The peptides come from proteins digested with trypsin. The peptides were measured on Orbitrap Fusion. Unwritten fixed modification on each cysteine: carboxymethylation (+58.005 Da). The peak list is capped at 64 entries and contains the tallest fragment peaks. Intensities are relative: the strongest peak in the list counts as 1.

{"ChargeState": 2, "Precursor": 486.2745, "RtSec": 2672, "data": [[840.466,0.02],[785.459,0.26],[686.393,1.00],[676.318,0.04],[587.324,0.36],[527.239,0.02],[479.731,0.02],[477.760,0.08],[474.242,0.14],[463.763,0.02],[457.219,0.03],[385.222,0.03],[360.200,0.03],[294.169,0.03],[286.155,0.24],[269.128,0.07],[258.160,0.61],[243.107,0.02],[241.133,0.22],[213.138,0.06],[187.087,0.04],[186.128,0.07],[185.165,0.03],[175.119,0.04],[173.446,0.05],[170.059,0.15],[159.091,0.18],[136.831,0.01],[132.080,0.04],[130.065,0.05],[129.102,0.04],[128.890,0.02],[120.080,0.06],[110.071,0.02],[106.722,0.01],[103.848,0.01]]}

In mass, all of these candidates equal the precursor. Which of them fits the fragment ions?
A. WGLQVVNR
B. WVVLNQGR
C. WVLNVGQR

B, i.e. WVVLNQGR. Matched b and y ions per candidate: 2 for A, 9 for B and 5 for C.

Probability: 99%
Fragment assignments:
y6 686.393
a2 258.160
y5 587.324
y7 785.459
b2 286.155
imm W 159.091
y4 474.242
precursor-NH3²⁺ 477.760
y1 175.119
y3 360.200
b3 385.222
y4-NH3 457.219
y5²⁺ 294.169
int NQ 243.107